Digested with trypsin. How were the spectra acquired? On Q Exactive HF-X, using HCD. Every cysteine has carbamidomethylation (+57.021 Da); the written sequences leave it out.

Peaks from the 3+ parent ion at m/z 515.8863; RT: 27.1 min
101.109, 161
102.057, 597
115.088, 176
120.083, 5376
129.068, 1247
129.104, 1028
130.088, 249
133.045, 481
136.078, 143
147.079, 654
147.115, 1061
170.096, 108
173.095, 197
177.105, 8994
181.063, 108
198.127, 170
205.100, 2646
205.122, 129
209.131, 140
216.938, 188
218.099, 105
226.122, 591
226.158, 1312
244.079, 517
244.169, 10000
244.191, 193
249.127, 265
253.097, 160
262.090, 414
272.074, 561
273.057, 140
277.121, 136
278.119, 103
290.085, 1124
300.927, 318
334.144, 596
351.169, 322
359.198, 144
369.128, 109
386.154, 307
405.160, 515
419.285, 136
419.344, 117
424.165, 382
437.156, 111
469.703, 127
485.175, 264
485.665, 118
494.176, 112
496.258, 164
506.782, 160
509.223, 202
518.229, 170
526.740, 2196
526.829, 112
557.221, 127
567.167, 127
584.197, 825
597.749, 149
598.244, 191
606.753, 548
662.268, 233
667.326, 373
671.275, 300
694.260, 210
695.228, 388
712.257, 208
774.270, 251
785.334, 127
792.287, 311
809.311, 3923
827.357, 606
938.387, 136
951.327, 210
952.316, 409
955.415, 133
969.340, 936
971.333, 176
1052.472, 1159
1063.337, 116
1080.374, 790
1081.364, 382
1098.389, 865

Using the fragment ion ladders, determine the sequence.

The precursor is at m/z 515.8863, its charge is 3+, and its neutral mass is 1544.637 Da.

Beginning at water plus a proton (19.018), read the y ions from the C-terminus:
y1 147.115: +128.097 = K
y2 244.169: +97.054 = P
y3 359.198: +115.029 = D
y4 496.258: +137.060 = H
y6 667.326: +171.068 = perhaps G + N (order unknown)
y7 827.357: +160.031 = C(+57.02)
y8 955.415: +128.058 = Q
y9 1052.472: +97.057 = P
From the last y ion to the whole peptide (MH+): 493.17 = an unresolved gap

b series, read from the N-terminus, beginning at a proton (1.007):
b2 205.100: +204.093 = perhaps F + G (order unknown)
b3 334.144: +129.044 = E
b4 494.176: +160.032 = C(+57.02)

What the steps support is (204.093 Da)ECPQC(171.068 Da)HDPK; they leave the rest open.

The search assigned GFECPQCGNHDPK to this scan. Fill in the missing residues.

Gap 204.093 -> GF (204.090)
Gap 171.068 -> GN (171.064)
Calculated mass 1544.614 Da; observed 1544.637 Da.

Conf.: 0.99
Matched peaks: 101.109 -> immonium K; 102.057 -> immonium E; 120.083 -> immonium F; 129.104 -> y1-H2O; 130.088 -> y1-NH3; 133.045 -> immonium C(cam); 147.115 -> y1; 177.105 -> a2; 198.127 -> int PQ-CO; 205.100 -> b2; 226.122 -> int PQ; 226.158 -> y2-H2O; 244.169 -> y2; 249.127 -> int FE-CO; 253.097 -> int HD; 262.090 -> int EC-CO; 272.074 -> int EC-H2O; 277.121 -> int FE; 290.085 -> int EC; 334.144 -> b3; 359.198 -> y3; 386.154 -> int CPQ; 424.165 -> int GNHD; 437.156 -> int FEC; 469.703 -> y8-NH3^2; 494.176 -> b4; 496.258 -> y4; 518.229 -> y9-NH3^2; 526.740 -> y9^2; 557.221 -> int PQCGN; 597.749 -> y10-H2O^2; 598.244 -> y10-NH3^2; 606.753 -> y10^2; 662.268 -> y11-H2O^2; 667.326 -> y6; 671.275 -> y11^2; 827.357 -> y7; 938.387 -> y8-NH3; 955.415 -> y8; 1052.472 -> y9